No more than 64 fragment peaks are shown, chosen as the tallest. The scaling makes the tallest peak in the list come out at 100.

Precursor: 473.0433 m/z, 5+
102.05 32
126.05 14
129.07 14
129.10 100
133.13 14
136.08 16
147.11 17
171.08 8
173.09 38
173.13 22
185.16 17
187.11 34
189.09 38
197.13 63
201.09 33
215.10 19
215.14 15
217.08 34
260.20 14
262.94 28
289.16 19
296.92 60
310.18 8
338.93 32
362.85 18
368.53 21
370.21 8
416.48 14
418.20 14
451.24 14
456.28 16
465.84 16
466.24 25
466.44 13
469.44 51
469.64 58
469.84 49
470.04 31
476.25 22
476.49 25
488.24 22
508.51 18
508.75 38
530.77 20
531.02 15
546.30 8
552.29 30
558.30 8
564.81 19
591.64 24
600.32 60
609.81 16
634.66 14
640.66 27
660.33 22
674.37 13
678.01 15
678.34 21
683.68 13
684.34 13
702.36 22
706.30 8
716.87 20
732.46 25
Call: QLAEEETKITDKGKEDKENR
Match probability: 99%
Chemical formula: C97H165N29O39 | Monoisotopic mass: 2360.1819 Da | Error: -0.8 ppm | Taxon: Homo sapiens | Measured neutral mass: 2360.180 Da | Order not shown by the fragments: Q1-A3, E5-K8, G13-D16, N19-R20
Ions assigned:
* 102.05 = E immonium
* 289.16 = y2+
* 368.53 = y9+++
* 418.20 = y3+
* 469.44 = prec-H2O^5
* 469.64 = prec-NH3^5
* 469.84 = prec-NH3^5 iso1
* 470.04 = prec-NH3^5 iso2
* 488.24 = y8++
* 546.30 = y4+
* 552.29 = y9++
* 609.81 = y10++
* 640.66 = y16+++
* 660.33 = y11++
* 683.68 = y17+++
* 716.87 = y12++

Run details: The sample was sourced from Homo sapiens. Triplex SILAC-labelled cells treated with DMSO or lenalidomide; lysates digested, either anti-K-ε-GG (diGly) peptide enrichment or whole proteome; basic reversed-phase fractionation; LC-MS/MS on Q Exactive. Proteolysis was carried out with trypsin. Fragmentation mode: HCD.